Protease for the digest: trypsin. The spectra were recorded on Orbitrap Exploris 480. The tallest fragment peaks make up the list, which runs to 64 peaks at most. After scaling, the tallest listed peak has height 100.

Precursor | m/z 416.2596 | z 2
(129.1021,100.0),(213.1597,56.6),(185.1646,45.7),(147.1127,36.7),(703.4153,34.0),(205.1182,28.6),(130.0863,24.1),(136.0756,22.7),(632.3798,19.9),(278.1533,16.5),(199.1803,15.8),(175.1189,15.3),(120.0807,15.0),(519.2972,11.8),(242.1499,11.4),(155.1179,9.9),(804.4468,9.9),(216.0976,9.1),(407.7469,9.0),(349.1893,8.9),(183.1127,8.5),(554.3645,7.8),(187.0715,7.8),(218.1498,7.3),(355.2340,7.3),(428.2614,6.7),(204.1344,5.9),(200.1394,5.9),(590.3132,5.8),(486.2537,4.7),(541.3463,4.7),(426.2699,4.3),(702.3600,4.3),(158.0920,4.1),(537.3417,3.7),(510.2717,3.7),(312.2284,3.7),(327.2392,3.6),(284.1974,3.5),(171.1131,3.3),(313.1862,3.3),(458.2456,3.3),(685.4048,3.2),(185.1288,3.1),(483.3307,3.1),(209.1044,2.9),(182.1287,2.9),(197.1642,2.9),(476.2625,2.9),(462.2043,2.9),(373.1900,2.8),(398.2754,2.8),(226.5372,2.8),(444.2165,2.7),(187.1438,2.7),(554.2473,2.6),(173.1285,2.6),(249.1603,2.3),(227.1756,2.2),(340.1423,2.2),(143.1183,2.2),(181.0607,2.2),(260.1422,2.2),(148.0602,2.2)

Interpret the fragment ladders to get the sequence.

The precursor at m/z 416.2596 with charge 2+ has a neutral mass of 830.505 Da.

y ions, from the C-terminus, starting at water plus a proton (19.018):
y1 147.1127: +128.0949 = K
y2 278.1533: +131.0406 = M
y3 349.1893: +71.0360 = A
y5 519.2972: +170.1079 = a gap that could be A + V, or G + L/I
y6 632.3798: +113.0826 = L/I
y7 703.4153: +71.0355 = A
Final y -> MH+: 128.10 = K

From a start of one proton (1.007), the b ions read from the N-terminal end:
b2 200.1394: +199.1321 = a gap that could be A + K
b? 483.3307: +283.1913 = residues not identified by this step
b? 554.3645: +71.0338 = A
b? 685.4048: +131.0403 = M
Whole peptide (MH+, less water) minus the last b ion: 128.10 = K

Sequence with mass gaps: KAL<170.1079>AMK. L stands for leucine or isoleucine, which have the same mass.

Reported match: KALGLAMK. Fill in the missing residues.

- GL: calculated 170.106, observed 170.1079
Its calculated mass is 830.505 Da, and the precursor gives 830.505.

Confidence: 99%
Identified fragments: 129.1021 y1-H2O; 147.1127 y1; 703.4153 y7; 130.0863 y1-NH3; 632.3798 y6; 278.1533 y2; 519.2972 y5; 242.1499 ALG internal; 407.7469 p-NH3++; 349.1893 y3; 183.1127 b2-NH3; 554.3645 b6; 355.2340 ALGL internal; 200.1394 b2; 537.3417 b6-NH3; 284.1974 LGL internal; 685.4048 b7; 483.3307 b5; 182.1287 b2-H2O; 373.1900 GLAM internal; 260.1422 y2-H2O